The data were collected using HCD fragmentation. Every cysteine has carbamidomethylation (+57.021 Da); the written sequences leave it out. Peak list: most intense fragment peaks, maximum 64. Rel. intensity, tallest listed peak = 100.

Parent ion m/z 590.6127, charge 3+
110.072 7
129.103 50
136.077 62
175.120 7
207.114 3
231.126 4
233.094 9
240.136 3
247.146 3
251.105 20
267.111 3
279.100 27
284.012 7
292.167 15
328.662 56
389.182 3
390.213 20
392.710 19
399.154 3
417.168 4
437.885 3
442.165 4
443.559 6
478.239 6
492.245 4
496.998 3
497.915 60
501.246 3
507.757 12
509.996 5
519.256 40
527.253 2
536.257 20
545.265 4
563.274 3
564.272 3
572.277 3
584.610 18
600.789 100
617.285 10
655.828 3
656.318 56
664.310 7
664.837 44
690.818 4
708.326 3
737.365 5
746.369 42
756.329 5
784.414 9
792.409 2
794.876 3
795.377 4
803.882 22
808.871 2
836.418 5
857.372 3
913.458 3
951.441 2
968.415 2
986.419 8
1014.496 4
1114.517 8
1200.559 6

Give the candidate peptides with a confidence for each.
YDYKGETEKHESQR
Confidence in the match: 0.99

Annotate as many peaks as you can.
600.789 y10^2
136.077 immonium Y
497.915 y12^3
656.318 y5
328.662 y5^2
664.837 y11^2
746.369 y12^2
519.256 y4
279.100 b2
803.882 y13^2
536.257 y13^3
390.213 y3
251.105 a2
392.710 y6^2
584.610 precursor-H2O^3
292.167 int. YK
507.757 y8^2
617.285 b10-H2O^2
784.414 y6
986.419 b8
1114.517 b9
110.072 immonium H
175.120 y1
443.559 y11^3
1200.559 y10
756.329 b6
737.365 y12-H2O^2
1014.496 y8
690.818 b11^2
442.165 b3
795.377 y13-NH3^2
417.168 int. GETE
501.246 y4-H2O
655.828 y11-H2O^2
572.277 y9^2
913.458 y7
563.274 y9-H2O^2
794.876 y13-H2O^2
267.111 int. HE
857.372 b7
968.415 b8-H2O